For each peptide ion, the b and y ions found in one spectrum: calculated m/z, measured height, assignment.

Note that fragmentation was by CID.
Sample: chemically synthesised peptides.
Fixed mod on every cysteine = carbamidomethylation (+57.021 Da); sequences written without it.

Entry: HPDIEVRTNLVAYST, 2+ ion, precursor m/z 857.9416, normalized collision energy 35
350.146  3 <b3>
370.161  3 <y3>
424.225  2 <b7 2+>
441.198  3 <y4>
463.230  4 <b4>
531.770  2 <b9 2+>
540.266  4 <y5>
562.309  1 <y10 2+>
588.312  11 <b10 2+>
592.273  8 <b5>
637.846  38 <b11 2+>
653.350  4 <y6>
673.365  59 <b12 2+>
683.372  4 <y12 2+>
691.341  5 <b6>
740.886  10 <y13 2+>
754.896  100 <b13 2+>
767.393  4 <y7>
789.412  80 <y14 2+>
798.412  94 <b14 2+>
847.442  2 <b7>
868.441  1 <y8>
948.490  2 <b8>
1024.542  7 <y9>
1062.533  2 <b9>
1123.611  20 <y10>
1175.617  8 <b10>
1252.653  8 <y11>
1274.685  16 <b11>
1345.722  5 <b12>
1365.737  37 <y12>
1480.764  58 <y13>
1508.786  1 <b13>
1577.817  12 <y14>

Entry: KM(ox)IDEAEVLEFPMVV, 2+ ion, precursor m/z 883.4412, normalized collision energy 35
276.138  1 <b2>
348.195  1 <y3>
389.222  3 <b3>
417.189  1 <b7 2+>
445.248  37 <y4>
504.249  2 <b4>
523.265  2 <b9 2+>
587.787  5 <b10 2+>
592.316  42 <y5>
633.291  4 <b5>
661.321  7 <b11 2+>
704.328  11 <b6>
709.847  14 <b12 2+>
721.359  10 <y6>
775.367  44 <b13 2+>
824.902  100 <b14 2+>
833.371  29 <b7>
834.443  31 <y7>
932.439  34 <b8>
933.511  17 <y8>
1045.523  33 <b9>
1062.554  4 <y9>
1133.591  4 <y10>
1174.566  52 <b10>
1262.634  3 <y11>
1321.634  91 <b11>
1377.661  2 <y12>
1418.687  2 <b12>
1490.745  1 <y13>
1549.728  4 <b13>
1637.780  1 <y14>
1648.796  1 <b14>

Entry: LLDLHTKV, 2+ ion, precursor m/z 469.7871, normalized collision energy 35
227.175  33 <b2>
246.181  7 <y2>
296.676  1 <b5 2+>
299.190  2 <y5 2+>
342.202  22 <b3>
347.200  15 <b6 2+>
347.229  15 <y3>
356.703  18 <y6 2+>
411.248  58 <b7 2+>
413.245  21 <y7 2+>
455.286  7 <b4>
484.288  14 <y4>
592.345  13 <b5>
597.372  15 <y5>
693.393  10 <b6>
712.399  100 <y6>
821.488  9 <b7>
825.483  9 <y7>

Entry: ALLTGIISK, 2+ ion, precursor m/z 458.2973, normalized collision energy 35
147.113  1 <y1>
185.128  33 <b2>
234.145  6 <y2>
259.171  1 <y5 2+>
298.213  15 <b3>
347.229  5 <y3>
366.237  19 <y7 2+>
399.260  15 <b4>
422.779  3 <y8 2+>
517.334  27 <y5>
569.366  4 <b6>
618.382  50 <y6>
682.450  5 <b7>
731.466  100 <y7>
769.482  2 <b8>
844.550  1 <y8>

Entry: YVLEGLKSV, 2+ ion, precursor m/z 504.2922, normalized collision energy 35
205.118  12 <y2>
252.163  1 <y5 2+>
263.139  45 <b2>
333.213  15 <y3>
373.226  6 <y7 2+>
376.223  13 <b3>
402.237  1 <b7 2+>
422.761  1 <y8 2+>
445.753  11 <b8 2+>
446.297  11 <y4>
503.319  1 <y5>
562.287  2 <b5>
632.361  25 <y6>
675.371  17 <b6>
745.445  100 <y7>
803.466  19 <b7>
844.514  3 <y8>
890.498  10 <b8>

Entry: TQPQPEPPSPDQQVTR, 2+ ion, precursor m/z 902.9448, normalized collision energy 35
276.167  1 <y2>
375.235  3 <y3>
455.225  13 <b4>
465.736  2 <y8 2+>
503.294  2 <y4>
514.262  1 <y9 2+>
562.788  4 <y10 2+>
627.310  1 <y11 2+>
631.352  17 <y5>
681.320  29 <b6>
746.379  2 <y6>
778.373  2 <b7>
843.432  30 <y7>
852.421  1 <y15 2+>
930.464  1 <y8>
962.458  7 <b9>
1027.517  3 <y9>
1124.569  100 <y10>
1253.612  2 <y11>
1350.665  50 <y12>
1430.655  1 <b13>
1478.723  1 <y13>
1529.723  2 <b14>
1575.776  13 <y14>
1630.771  4 <b15>